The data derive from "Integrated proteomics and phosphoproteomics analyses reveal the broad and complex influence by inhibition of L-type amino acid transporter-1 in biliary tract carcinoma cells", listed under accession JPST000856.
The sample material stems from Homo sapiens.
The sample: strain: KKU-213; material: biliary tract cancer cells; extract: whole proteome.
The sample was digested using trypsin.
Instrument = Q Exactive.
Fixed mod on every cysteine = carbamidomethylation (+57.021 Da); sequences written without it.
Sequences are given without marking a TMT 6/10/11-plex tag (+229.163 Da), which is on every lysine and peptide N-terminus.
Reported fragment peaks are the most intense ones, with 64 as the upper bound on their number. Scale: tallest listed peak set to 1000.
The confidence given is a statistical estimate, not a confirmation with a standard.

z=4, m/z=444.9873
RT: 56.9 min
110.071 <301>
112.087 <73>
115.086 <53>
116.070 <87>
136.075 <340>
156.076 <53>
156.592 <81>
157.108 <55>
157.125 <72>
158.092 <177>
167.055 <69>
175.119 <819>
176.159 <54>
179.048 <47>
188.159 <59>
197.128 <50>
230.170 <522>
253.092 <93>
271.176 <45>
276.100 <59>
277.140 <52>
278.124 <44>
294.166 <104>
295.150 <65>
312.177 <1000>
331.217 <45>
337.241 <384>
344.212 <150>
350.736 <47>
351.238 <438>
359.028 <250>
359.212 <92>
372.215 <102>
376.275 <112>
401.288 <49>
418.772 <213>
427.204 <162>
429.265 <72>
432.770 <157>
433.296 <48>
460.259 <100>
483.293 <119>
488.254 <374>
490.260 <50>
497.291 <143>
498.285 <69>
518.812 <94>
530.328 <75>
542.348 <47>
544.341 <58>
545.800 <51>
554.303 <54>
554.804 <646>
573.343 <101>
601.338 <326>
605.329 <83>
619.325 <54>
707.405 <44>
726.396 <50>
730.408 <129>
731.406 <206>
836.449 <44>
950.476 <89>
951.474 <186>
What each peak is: 175.119 [y1 +R] | 312.177 [y2 +H] | 156.592 [y2 2+] | 427.204 [y3 +N[Deamidated]] | 344.212 [b1 +N] | 351.238 [b2 2+ +K] | 432.770 [b3 2+ +Y] | 497.291 [b4 2+ +E] | 554.804 [b5 2+ +D] | 619.325 [b6 2+ +E] | 157.108 [y1-H2O] | 158.092 [y1-NH3] | 294.166 [y2-H2O] | 295.150 [y2-NH3] | 545.800 [b5-H2O 2+] | 253.092 [int N[Deamidated]H] | 110.071 [imm(H)] | 112.087 [imm(R-NH3)] | 136.075 [imm(Y)] | 230.170 [cleaved tag]
Sequence: NKYEDEIN[Deamidated]HR
How sure: confident
Calculated monoisotopic mass: 1775.9208 Da | Precursor error: -0.4 ppm | Matched intensity: 55% | Bond coverage: 9 of 9 | Source protein: Keratin, type II cytoskeletal 7 (KRT7, P08729) | Protein's organism: Homo sapiens | Residues whose order the peaks leave open: none